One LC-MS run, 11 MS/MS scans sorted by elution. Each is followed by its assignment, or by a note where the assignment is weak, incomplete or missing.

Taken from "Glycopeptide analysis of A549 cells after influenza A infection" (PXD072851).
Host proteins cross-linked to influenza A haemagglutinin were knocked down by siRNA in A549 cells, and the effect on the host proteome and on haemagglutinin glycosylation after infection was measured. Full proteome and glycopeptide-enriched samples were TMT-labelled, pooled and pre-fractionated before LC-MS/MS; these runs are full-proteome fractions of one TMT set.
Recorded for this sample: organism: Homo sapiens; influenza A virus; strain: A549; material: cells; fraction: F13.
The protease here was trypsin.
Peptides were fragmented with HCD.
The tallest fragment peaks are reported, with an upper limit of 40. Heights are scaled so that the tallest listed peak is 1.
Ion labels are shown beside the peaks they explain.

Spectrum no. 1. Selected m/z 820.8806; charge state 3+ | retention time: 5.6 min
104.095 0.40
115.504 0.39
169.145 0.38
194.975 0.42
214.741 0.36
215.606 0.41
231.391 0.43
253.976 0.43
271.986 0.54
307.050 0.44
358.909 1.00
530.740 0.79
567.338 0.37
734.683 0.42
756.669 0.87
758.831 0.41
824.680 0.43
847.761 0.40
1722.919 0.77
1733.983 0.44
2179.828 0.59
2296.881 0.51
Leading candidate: unidentified
Measured neutral mass: 2459.620 Da

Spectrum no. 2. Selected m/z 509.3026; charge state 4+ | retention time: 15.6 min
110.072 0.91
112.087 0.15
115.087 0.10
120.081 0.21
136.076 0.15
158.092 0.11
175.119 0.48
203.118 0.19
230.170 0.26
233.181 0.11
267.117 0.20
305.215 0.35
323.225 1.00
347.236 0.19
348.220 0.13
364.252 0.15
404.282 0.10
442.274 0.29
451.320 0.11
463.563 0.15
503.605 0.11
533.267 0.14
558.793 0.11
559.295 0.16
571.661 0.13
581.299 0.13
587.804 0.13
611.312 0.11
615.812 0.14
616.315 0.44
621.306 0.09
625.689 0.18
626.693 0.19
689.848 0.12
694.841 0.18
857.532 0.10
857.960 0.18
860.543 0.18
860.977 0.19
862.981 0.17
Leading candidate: unassigned
Measured neutral mass: 2033.181 Da

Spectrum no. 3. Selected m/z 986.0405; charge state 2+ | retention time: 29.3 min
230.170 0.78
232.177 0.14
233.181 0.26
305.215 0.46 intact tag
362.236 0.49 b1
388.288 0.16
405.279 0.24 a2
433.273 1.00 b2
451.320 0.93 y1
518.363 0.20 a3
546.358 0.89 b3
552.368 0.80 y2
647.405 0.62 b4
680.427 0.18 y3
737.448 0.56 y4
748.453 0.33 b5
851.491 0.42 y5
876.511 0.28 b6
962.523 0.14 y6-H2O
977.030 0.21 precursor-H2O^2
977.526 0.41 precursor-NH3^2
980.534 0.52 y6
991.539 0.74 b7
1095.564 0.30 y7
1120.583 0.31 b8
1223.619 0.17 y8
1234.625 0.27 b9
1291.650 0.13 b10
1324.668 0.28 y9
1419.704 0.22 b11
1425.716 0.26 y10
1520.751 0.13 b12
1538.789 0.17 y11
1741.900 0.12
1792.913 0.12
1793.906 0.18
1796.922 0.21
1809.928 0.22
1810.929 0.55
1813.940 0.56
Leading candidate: [TMTpro]-GALTTQDENGQTK[TMTpro]
Estimated confidence: 99%
Other candidates: none
Error: +5.0 ppm | Protein match: A-kinase anchor protein 8-like (AKAP8L, Q9ULX6) | Taxon: Homo sapiens | Measured neutral mass: 1970.066 Da

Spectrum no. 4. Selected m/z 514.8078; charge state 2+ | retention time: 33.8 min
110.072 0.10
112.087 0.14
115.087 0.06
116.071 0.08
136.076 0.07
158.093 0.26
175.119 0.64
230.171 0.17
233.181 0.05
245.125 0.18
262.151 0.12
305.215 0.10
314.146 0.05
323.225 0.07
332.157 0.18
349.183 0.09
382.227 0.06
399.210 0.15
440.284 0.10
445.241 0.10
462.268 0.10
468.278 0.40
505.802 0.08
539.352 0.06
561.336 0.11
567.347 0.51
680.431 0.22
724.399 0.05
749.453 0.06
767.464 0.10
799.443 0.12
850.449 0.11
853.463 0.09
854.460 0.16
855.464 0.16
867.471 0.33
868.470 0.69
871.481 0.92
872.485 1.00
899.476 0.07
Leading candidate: unassigned
Measured neutral mass: 1027.601 Da

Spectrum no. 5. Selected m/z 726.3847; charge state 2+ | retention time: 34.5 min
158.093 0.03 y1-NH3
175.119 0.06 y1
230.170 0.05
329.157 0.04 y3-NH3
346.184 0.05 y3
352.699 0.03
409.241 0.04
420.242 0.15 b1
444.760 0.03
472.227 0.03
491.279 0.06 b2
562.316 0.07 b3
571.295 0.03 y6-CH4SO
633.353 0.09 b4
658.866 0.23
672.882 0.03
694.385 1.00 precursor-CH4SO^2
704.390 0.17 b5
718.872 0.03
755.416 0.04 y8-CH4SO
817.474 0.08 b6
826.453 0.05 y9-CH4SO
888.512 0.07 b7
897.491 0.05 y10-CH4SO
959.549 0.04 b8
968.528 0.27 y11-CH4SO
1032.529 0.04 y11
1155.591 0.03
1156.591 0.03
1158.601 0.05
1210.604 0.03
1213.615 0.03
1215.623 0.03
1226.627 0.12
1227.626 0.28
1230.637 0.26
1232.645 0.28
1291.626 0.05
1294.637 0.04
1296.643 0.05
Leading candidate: [TMTpro]-DAAAALAAM[Oxidation]NGR
Estimated confidence: 99%
Other candidates: none
Error: +1.8 ppm | Protein match: Nucleolysin TIAR (TIAL1, Q01085) | Taxon: Homo sapiens | Measured neutral mass: 1450.755 Da

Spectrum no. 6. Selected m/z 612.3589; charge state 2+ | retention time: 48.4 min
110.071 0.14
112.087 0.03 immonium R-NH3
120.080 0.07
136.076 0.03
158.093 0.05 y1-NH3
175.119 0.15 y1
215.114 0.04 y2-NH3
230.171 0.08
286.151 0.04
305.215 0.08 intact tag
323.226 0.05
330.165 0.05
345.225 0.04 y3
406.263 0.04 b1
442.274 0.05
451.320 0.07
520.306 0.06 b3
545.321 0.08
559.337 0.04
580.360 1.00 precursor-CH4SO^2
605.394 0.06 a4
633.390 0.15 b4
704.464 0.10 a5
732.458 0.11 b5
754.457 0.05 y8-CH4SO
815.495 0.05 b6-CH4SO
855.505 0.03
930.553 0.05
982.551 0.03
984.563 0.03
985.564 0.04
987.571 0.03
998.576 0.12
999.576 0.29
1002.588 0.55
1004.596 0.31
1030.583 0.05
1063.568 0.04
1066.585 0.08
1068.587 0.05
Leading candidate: [TMTpro]-TGGIVM[Oxidation]LGR
Estimated confidence: 90%
Other candidates: none
Error: +0.3 ppm | Protein match: Acetoacetyl-CoA synthetase (AACS, Q86V21) | Taxon: Homo sapiens | Measured neutral mass: 1222.703 Da

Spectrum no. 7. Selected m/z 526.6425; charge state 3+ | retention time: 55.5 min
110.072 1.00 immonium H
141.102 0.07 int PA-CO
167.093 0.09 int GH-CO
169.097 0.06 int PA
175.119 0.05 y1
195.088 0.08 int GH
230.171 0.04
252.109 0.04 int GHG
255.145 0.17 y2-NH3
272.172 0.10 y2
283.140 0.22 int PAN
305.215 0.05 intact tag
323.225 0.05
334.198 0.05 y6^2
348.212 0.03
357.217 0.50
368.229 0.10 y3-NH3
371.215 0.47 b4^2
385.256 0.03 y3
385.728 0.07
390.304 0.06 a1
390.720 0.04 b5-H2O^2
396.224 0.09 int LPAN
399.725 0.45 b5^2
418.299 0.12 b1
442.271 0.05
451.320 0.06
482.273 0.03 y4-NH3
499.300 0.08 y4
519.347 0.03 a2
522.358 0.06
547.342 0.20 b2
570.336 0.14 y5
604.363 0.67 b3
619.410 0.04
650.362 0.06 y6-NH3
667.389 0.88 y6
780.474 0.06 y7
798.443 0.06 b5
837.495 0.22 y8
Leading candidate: [TMTpro]-LEGHGLPANLPR
Estimated confidence: 99%
Other candidates: none
Error: +2.9 ppm | Protein match: EH domain-containing protein 2 (EHD2, Q9NZN4) | Taxon: Homo sapiens | Measured neutral mass: 1576.906 Da

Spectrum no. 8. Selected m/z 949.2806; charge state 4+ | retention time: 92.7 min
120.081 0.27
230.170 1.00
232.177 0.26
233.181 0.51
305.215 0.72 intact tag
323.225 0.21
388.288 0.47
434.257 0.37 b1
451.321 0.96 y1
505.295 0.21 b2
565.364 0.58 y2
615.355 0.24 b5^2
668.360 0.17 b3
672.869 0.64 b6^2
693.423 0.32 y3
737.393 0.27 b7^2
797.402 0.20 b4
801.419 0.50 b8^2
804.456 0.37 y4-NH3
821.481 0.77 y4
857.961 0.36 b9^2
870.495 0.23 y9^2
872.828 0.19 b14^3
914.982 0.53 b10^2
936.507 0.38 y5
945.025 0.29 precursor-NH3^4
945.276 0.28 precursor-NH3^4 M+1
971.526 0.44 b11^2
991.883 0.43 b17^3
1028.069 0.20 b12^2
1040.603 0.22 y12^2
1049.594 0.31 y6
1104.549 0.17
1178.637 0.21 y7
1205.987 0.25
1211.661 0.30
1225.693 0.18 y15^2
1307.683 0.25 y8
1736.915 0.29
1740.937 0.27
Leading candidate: [TMTpro]-EAYEK[TMTpro]DEQINLLK[TMTpro]EELDQQNK[TMTpro]
Estimated confidence: 99%
Other candidates: none
Error: +1.1 ppm | Protein match: Golgin subfamily A member 4 (GOLGA4, Q13439) | Taxon: Homo sapiens | Measured neutral mass: 3793.093 Da

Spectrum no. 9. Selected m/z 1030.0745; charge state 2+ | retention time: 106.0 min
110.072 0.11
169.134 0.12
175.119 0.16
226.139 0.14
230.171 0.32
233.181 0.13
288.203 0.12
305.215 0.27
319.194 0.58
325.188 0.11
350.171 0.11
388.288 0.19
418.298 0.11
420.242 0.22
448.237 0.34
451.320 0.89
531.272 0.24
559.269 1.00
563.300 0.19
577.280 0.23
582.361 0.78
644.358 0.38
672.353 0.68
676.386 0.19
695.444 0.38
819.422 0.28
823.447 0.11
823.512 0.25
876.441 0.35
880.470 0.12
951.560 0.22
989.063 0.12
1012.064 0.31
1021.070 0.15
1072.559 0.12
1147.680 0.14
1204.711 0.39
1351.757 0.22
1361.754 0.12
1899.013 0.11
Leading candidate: no confident match
Measured neutral mass: 2058.134 Da

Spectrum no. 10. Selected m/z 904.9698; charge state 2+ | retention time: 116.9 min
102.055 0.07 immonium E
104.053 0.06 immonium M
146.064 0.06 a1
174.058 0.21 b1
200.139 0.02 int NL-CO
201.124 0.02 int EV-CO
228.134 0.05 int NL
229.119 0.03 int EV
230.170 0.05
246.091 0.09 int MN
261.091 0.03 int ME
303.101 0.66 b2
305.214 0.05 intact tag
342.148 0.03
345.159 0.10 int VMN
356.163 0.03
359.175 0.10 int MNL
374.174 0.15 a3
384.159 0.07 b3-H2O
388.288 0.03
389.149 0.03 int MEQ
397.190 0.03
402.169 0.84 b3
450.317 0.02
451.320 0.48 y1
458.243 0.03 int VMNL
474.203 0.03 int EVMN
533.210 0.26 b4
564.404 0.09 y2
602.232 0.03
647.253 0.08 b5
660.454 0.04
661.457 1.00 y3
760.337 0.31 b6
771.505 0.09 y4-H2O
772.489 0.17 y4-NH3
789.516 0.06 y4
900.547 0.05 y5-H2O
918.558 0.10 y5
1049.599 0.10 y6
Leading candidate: [Acetyl]-MEVMNLMEQPIK[TMTpro]
Estimated confidence: 99%
Other candidates: none
Error: +2.4 ppm | Protein match: Junction plakoglobin (JUP, P14923) | Taxon: Homo sapiens | Measured neutral mass: 1807.925 Da

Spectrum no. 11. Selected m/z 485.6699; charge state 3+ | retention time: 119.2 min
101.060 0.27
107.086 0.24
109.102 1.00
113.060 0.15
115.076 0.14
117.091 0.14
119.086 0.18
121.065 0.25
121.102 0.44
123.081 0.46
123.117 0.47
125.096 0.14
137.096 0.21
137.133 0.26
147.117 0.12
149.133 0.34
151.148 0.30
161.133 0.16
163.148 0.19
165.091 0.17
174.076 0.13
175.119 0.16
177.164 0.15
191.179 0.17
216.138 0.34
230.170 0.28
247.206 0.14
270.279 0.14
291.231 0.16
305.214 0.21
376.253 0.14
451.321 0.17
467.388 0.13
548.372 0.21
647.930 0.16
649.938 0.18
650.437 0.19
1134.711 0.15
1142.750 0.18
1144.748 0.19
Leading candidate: no peptide assigned
Measured neutral mass: 1453.988 Da